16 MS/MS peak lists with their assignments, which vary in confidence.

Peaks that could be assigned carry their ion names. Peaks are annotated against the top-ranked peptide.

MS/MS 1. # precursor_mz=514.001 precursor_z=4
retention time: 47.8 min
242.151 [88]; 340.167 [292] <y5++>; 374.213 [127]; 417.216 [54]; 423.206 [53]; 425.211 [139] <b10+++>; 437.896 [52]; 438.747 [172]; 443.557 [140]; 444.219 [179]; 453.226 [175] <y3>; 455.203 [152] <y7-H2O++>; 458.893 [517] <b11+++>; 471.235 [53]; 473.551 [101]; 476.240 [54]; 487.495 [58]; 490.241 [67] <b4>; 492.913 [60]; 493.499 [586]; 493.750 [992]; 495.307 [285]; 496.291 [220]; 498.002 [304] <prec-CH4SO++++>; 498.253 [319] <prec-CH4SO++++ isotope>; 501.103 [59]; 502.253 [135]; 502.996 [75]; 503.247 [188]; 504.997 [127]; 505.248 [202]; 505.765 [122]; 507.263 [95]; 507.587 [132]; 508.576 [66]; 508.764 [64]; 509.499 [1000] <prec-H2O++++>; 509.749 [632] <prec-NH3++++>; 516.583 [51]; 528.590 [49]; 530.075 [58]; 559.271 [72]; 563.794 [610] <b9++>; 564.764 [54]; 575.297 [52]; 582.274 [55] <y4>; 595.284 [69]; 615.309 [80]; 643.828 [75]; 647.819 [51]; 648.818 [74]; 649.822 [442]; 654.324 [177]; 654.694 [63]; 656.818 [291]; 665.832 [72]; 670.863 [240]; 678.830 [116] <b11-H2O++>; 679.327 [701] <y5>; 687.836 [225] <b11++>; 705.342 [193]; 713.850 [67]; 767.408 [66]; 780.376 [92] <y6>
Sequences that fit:
* ARFDRLETHM[+15.9949]TPEMFR, probable, 90%
From protein: ATP-dependent RNA helicase A (Dhx9, O70133)

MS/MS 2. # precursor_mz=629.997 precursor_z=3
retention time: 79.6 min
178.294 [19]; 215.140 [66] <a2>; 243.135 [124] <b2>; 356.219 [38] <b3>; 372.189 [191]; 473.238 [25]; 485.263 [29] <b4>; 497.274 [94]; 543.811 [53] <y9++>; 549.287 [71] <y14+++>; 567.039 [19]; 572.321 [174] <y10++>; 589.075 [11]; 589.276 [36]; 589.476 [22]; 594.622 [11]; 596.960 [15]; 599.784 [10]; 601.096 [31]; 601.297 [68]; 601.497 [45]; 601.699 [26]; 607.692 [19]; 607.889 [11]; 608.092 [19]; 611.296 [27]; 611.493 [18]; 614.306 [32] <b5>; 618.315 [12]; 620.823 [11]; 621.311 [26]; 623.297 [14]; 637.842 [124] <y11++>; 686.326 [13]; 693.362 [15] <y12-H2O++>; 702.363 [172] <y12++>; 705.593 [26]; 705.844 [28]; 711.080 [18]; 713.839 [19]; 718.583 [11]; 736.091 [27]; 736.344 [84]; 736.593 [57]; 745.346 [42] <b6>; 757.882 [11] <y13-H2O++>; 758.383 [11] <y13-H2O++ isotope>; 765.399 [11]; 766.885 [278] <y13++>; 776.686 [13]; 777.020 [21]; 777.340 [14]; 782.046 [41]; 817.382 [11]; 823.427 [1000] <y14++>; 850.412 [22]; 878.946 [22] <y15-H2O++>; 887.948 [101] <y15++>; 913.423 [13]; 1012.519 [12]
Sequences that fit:
* IELEEMGPSLDLVMRR, probable, 90%
From protein: Ribosome production factor 2 homolog (Rpf2, Q9JJ80)

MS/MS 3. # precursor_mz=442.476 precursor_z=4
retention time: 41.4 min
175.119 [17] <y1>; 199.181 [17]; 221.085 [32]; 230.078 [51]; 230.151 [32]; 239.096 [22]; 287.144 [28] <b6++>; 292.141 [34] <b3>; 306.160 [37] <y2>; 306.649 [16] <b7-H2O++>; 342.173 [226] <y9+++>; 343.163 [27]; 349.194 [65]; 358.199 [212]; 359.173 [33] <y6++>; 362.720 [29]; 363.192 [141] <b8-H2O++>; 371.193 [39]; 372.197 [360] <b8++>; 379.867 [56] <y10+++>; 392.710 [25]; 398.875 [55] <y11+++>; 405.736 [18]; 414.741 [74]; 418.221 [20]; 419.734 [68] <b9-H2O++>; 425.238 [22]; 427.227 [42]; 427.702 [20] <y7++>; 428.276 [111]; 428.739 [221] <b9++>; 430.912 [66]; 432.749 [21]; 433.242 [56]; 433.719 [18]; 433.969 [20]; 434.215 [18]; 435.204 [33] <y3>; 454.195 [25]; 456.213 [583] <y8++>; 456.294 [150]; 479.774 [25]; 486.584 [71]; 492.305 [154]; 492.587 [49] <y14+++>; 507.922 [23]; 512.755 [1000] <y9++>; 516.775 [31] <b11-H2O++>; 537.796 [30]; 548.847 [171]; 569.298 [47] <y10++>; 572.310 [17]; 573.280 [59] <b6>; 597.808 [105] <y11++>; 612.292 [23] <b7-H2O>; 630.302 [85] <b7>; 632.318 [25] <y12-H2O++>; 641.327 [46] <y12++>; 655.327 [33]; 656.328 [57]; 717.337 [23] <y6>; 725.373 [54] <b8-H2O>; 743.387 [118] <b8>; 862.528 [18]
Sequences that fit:
* GPHPPSGLLGHGPQEMR, secure, 99%
From protein: pre-mRNA 3' end processing protein WDR33 (Wdr33, Q8K4P0)

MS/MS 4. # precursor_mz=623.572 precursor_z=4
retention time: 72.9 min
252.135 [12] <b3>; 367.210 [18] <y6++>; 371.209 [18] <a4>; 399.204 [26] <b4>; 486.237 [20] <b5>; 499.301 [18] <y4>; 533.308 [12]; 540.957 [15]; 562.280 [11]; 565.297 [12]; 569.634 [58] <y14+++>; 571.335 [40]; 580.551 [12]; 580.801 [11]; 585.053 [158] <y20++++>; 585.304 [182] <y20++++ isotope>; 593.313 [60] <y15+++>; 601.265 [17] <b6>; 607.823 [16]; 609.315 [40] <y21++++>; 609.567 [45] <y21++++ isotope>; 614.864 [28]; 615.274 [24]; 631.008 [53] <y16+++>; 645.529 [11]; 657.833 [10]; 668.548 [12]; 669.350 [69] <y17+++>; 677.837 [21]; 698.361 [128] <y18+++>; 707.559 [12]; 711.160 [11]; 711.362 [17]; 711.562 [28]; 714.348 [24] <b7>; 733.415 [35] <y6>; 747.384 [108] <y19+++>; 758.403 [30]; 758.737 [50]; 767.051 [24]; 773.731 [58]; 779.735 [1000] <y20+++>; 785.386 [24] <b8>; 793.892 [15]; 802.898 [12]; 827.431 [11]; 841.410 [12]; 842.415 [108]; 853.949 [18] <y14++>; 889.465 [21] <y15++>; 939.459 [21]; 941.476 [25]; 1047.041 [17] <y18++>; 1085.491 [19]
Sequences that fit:
* GPPFSDLASM[+15.9949]QHFITLPHVQPR, probable, 90%
From protein: Protein Shroom2 (Shroom2, A2ALU4)

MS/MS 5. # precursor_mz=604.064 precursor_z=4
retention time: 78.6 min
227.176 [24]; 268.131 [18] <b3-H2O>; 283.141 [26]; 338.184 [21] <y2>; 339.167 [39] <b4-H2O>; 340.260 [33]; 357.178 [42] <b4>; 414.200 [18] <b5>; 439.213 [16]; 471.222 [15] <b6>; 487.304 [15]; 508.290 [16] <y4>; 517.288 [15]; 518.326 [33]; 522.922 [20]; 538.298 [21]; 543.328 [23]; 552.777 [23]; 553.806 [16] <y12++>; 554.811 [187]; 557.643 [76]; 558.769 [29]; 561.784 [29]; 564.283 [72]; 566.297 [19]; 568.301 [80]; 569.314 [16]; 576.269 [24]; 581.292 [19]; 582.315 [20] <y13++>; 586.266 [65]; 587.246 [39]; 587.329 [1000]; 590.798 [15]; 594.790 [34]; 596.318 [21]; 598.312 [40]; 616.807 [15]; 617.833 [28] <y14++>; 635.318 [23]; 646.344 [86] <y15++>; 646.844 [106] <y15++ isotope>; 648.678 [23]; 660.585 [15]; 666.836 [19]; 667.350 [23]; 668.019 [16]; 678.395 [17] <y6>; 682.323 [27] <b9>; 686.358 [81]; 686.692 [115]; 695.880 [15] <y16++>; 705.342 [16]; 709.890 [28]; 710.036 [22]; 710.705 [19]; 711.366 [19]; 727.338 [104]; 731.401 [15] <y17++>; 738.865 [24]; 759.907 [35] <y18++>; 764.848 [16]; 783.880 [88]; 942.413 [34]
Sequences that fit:
* [+42.0106]-AATAGGGPGAAAGAVGAGGAAAASGLAVYR, probable, 90%
From protein: SWI/SNF complex subunit SMARCC1 (Smarcc1, P97496)

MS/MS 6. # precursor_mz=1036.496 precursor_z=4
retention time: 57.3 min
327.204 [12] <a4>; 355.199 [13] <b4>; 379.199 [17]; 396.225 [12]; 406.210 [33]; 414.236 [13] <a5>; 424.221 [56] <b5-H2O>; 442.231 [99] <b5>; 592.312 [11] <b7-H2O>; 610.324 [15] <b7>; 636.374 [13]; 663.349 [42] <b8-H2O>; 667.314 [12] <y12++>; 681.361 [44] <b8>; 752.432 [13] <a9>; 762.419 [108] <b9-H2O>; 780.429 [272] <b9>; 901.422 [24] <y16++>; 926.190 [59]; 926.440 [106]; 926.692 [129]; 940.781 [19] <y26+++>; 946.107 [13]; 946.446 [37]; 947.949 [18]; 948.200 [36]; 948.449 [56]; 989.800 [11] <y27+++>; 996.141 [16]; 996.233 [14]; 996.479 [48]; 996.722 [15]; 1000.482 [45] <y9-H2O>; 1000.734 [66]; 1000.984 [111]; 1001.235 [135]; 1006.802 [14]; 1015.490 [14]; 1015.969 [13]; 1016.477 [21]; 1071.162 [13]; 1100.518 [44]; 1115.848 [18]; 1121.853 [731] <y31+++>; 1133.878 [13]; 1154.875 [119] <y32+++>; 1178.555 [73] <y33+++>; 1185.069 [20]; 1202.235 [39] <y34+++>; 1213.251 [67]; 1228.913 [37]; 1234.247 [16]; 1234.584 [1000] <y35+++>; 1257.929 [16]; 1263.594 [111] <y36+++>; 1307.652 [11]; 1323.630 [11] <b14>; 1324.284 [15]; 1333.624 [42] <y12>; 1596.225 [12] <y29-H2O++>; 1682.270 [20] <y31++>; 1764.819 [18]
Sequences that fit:
* SGPLSPAAVPGNQM[+15.9949]PPRPPSGQSDSIMHPSMNQSSIAQDR, favoured, 70%
* SGPLSPAAVPGNQMPPRPPSGQSDSIM[+15.9949]HPSMNQSSIAQDR, outside chance, 15%
The site of the modification is ambiguous.
From protein: AT-rich interactive domain-containing protein 1A (Arid1a, A2BH40)

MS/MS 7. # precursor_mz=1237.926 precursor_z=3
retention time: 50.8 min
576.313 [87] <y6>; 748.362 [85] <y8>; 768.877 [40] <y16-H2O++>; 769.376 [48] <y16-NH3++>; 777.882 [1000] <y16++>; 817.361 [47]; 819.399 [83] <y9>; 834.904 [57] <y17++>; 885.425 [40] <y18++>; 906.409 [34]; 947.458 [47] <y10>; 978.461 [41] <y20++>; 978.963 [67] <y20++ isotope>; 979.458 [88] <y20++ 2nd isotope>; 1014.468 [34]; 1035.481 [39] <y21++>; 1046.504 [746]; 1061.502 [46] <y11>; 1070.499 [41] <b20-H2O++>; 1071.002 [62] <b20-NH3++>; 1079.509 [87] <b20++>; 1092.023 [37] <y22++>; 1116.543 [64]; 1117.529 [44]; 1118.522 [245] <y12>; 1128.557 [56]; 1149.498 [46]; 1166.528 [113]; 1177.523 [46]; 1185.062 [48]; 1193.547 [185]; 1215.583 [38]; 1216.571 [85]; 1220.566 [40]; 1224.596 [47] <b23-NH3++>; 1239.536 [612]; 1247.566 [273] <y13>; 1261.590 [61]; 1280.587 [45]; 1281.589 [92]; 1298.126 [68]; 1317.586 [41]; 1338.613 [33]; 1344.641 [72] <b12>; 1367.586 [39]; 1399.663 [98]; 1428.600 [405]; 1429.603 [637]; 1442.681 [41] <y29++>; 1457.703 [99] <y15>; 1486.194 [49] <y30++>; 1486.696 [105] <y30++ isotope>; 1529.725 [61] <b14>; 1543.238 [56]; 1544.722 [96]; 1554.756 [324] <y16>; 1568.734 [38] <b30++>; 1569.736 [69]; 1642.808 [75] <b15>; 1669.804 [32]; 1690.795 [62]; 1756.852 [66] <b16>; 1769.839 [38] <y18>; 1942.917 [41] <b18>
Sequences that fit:
* EIQQELSSGRSEGQLNGETNPPIEGNQAGDTAASAR, secure, 98%
From protein: Protein SON (Son, Q9QX47)

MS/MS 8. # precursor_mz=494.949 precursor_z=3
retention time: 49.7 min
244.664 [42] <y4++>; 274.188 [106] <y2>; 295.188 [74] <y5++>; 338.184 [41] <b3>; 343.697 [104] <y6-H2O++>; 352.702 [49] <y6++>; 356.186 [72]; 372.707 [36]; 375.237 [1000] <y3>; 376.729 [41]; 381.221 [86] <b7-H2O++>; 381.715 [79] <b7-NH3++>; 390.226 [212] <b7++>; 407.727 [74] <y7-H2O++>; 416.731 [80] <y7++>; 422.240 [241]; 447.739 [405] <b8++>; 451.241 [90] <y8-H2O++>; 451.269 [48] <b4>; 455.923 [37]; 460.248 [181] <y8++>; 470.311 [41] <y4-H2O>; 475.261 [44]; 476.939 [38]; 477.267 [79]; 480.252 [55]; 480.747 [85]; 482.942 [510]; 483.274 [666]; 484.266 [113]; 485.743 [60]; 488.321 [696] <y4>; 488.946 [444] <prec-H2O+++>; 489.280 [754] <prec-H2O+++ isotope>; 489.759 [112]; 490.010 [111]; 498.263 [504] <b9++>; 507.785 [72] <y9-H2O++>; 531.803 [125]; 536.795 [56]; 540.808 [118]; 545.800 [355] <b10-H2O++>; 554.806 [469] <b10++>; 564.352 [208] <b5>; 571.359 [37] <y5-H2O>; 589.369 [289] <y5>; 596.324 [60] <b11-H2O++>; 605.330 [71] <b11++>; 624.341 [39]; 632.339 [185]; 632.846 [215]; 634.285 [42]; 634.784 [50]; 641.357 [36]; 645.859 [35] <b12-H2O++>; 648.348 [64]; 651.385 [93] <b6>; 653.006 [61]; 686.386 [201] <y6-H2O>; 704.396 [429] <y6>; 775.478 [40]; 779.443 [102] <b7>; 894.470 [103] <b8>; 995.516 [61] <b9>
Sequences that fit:
* VTHLLSQDTLTVR, secure, 99%
From protein: Kelch-like protein 7 (Klhl7, Q8BUL5)

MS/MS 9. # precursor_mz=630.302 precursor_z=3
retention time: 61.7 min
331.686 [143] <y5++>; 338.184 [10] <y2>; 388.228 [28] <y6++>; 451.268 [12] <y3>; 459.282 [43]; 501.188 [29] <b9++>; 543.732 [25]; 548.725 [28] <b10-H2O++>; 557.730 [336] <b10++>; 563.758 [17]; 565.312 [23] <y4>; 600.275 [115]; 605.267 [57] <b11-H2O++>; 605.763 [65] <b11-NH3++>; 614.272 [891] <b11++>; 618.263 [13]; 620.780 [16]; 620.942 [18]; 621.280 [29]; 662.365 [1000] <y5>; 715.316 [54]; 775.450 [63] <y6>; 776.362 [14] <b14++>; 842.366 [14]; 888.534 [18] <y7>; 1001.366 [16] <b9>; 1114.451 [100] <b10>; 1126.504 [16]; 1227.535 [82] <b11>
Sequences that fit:
* SGMSHEEDQLIPNLYR, probable, 90%
From protein: Pre-mRNA-processing-splicing factor 8 (Prpf8, Q99PV0)

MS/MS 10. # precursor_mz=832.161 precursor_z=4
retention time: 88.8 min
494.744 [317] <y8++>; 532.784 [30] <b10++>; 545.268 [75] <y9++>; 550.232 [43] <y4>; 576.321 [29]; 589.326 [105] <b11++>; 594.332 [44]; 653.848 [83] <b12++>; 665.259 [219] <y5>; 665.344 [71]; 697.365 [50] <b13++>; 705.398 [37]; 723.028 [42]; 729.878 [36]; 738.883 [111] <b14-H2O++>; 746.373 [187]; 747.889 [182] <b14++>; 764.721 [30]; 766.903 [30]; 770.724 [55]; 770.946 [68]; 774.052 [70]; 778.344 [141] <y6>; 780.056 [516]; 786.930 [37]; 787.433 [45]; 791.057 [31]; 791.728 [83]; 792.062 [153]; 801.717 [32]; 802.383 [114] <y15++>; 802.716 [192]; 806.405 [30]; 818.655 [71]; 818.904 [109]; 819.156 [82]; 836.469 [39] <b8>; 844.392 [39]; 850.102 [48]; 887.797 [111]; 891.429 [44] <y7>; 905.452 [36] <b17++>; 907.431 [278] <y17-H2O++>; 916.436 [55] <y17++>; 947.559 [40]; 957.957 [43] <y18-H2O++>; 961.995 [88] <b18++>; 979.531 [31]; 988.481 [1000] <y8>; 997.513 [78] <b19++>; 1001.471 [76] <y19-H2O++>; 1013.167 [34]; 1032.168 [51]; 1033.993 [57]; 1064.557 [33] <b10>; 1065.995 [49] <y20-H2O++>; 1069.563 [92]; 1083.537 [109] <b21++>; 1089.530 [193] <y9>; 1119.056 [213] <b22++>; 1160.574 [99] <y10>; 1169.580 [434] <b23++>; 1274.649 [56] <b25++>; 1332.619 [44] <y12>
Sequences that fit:
* LTPRPSPSPMIESTPMSIAGDATPLLDEMDR, secure, 99%

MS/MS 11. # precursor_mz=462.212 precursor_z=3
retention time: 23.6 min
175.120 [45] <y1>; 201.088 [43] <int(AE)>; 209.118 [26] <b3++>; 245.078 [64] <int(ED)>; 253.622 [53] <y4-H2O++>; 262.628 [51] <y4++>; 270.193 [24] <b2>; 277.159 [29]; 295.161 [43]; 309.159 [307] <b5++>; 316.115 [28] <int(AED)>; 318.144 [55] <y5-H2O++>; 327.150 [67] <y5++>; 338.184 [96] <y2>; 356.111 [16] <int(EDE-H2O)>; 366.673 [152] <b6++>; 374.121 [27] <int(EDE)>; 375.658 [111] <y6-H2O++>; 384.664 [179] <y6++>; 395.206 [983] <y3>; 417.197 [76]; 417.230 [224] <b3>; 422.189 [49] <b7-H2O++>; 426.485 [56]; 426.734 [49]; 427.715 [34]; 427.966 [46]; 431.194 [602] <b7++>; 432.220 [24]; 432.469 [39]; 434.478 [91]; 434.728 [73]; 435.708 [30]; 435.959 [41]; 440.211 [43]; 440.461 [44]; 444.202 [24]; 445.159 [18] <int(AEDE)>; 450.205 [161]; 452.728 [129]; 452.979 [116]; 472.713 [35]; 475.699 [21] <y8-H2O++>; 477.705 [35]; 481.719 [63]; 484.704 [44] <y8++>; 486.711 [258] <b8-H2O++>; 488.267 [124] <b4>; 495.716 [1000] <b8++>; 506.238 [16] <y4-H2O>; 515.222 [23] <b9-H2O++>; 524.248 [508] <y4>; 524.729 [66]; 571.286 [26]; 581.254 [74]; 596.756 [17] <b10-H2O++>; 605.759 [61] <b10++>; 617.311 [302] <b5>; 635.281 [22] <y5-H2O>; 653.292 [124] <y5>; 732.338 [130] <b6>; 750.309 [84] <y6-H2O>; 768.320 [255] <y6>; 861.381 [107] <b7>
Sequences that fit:
* RLM[+15.9949]AEDEEGYR, secure, 99%

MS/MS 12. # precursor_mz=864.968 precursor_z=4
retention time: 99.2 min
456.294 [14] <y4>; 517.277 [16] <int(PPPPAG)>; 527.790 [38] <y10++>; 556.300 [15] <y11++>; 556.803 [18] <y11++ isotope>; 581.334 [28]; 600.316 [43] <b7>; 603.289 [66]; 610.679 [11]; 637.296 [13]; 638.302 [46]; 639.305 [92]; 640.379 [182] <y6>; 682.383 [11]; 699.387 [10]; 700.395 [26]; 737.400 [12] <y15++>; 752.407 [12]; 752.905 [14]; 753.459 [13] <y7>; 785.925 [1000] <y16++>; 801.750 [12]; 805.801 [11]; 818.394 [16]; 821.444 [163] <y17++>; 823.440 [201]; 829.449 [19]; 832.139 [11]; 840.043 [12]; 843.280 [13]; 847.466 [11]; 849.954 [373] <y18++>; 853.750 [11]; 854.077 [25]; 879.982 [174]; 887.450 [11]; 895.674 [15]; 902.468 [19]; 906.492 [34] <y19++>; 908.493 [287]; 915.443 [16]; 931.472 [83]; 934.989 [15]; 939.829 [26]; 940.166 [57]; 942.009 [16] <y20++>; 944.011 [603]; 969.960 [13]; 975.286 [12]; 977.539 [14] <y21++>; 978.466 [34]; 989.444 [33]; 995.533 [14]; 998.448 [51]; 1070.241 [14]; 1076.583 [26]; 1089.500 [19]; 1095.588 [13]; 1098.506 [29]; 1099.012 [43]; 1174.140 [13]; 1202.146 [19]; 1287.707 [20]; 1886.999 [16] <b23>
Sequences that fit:
* GAGGFPLPPLSPGGGAVAAALGAPPPPAGPGM[+15.9949]LPSPALR, probable, 90%
From protein: SWI/SNF-related matrix-associated actin-dependent regulator of chromatin subfamily D member 2 (Smarcd2, Q99JR8)

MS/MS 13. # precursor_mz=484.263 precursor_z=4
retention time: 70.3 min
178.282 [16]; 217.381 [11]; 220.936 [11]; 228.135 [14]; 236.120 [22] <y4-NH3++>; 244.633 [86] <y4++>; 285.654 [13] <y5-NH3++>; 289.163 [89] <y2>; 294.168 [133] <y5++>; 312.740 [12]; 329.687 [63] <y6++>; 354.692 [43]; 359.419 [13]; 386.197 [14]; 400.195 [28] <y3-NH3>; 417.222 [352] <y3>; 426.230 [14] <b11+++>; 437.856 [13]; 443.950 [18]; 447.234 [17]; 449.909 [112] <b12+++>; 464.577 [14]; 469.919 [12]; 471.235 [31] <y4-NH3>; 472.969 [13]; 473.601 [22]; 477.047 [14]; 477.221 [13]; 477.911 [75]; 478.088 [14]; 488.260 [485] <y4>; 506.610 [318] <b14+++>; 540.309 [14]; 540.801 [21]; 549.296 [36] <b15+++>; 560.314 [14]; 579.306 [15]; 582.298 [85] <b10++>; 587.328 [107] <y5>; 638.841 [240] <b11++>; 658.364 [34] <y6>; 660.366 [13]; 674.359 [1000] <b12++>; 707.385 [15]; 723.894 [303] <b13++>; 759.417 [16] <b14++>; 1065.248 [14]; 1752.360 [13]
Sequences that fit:
* DIHFLHSEALLAVAQNR, probable, 90%
From protein: WD repeat-containing protein 46 (Wdr46, Q9Z0H1)

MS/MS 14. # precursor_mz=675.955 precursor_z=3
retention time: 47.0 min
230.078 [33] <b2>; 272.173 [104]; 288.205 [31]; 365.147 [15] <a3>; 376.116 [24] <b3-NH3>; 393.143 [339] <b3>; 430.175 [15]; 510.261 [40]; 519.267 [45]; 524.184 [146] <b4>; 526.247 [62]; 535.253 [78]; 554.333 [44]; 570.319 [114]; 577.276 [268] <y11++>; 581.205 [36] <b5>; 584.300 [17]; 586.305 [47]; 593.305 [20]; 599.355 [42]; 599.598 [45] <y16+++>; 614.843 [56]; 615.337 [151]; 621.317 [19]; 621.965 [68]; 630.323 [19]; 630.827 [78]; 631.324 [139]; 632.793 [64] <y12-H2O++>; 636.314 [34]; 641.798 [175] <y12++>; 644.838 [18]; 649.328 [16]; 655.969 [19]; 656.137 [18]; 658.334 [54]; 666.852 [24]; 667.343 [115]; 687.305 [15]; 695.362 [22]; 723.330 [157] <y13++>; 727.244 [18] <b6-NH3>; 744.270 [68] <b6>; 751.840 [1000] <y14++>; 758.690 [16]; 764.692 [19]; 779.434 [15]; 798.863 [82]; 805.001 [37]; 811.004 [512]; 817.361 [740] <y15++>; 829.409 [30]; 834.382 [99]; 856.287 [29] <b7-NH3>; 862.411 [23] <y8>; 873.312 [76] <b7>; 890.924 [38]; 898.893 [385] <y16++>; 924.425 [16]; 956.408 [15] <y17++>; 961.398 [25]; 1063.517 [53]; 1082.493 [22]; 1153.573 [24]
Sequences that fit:
* NDYMGYEPGHPYGEPGSR, probable, 90%

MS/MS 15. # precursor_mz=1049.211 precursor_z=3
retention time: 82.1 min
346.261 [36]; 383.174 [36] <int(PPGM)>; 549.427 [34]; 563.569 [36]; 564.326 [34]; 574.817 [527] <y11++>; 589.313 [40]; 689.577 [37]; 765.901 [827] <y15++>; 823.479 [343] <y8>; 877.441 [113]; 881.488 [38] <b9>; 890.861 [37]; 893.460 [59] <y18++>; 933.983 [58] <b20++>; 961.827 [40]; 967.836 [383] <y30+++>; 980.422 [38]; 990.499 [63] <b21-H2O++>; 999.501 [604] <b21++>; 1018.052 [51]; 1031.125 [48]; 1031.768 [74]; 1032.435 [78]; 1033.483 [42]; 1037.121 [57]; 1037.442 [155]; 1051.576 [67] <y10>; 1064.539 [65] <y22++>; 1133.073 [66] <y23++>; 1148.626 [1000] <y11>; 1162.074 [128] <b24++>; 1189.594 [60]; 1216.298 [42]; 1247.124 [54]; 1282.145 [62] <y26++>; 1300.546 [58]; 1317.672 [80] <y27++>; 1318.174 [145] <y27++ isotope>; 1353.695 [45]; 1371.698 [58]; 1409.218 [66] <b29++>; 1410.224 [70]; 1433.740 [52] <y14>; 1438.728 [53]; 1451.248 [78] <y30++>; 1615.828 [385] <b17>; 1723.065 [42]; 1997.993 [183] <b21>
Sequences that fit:
* MIPAVAANIHPTGSGPTPPGMPPMPGNILGPR, probable, 90%
From protein: SWI/SNF complex subunit SMARCC1 (Smarcc1, P97496)

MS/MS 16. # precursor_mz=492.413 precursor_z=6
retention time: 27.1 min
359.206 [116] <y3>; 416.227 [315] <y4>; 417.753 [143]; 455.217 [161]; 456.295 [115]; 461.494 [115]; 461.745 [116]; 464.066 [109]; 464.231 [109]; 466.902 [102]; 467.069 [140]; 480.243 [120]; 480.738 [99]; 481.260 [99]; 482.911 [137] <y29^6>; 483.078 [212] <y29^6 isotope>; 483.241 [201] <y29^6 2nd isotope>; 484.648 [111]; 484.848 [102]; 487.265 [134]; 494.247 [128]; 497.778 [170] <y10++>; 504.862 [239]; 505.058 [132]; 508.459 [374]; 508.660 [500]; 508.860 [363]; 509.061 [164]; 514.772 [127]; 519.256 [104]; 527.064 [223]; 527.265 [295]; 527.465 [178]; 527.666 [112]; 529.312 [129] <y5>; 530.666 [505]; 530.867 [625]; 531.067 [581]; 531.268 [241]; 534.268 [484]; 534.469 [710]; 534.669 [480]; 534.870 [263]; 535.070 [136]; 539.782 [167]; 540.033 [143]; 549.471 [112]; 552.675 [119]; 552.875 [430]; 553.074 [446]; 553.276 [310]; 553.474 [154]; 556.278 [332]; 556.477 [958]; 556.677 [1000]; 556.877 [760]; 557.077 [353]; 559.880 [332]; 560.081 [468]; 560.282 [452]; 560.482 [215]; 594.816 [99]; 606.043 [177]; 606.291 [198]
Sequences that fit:
* GPQETGSHTSGSRPPAPSSHGSLAHLGPSR, uncertain, 60%

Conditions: The sample was prepared from Mus musculus. Experimental condition: strain: mouse embryonic stem cells; material: nuclear extract; treatment: DSSO cross-linking; extract: anti-ARID1A immunoprecipitation, high-pH reversed-phase fractionated. The digest was prepared with trypsin. The measurements used Orbitrap Fusion Lumos as the mass spectrometer and CID for fragmentation.